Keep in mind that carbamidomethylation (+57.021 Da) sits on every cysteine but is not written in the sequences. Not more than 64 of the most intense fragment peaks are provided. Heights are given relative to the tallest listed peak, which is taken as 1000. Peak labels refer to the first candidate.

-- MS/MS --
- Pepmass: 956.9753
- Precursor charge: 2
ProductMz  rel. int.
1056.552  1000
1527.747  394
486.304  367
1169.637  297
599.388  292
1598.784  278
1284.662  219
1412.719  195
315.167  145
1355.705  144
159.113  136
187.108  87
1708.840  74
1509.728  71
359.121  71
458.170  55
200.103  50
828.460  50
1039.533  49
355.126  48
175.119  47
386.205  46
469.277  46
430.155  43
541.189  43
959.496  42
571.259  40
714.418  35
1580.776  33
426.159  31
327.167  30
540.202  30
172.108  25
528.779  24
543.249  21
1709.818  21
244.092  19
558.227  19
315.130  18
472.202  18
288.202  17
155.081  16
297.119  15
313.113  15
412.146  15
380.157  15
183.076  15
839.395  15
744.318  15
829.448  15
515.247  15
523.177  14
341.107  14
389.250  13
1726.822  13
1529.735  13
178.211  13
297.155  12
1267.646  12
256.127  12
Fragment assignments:
175.119	y1
288.202	y2
389.250	y3
486.304	y4
599.388	y5
714.418	y6
828.460	y7
959.496	y8
1056.552	y9
528.779	y9^2+
1169.637	y10
1284.662	y11
1355.705	y12
1412.719	y13
1527.747	y14
1598.784	y15
187.108	b2
315.167	b3
386.205	b4
744.318	b8
469.277	y4-NH3
1039.533	y9-NH3
1267.646	y11-NH3
1509.728	y14-H2O
1580.776	y15-H2O
1708.840	y16-H2O
1709.818	y16-NH3
297.155	b3-H2O
839.395	b9-H2O
159.113	a2
172.108	internal QA-CO
200.103	internal QA
244.092	internal AN[Deamidated]G
315.130	internal QAN[Deamidated]
359.121	internal N[Deamidated]GAD
458.170	internal PMND
571.259	internal PMNDI
Peptide call: SVQAN[Deamidated]GADLPMNDIPTLR
How sure: very strong
Mods: deamidation on N5 | Formula: C80H133N23O29S | Precursor mass error: +0.0 ppm | Matched intensity: 90% | Backbone bonds with an ion: 16 of 17 | Protein's organism: Trichoplusia ni

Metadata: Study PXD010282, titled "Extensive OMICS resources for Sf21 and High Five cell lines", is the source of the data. Species listed for the study: Spodoptera frugiperda and Trichoplusia ni. The sample: strain: High Five; material: cells; extract: tryptic peptides, high pH reversed-phase prefractionated; method: MaxQuant Andromeda peak list, HCD FTMS. Protein cleavage by trypsin. These are deconvoluted peaks, so an ion of higher charge, the precursor included, can appear at its 1+ m/z.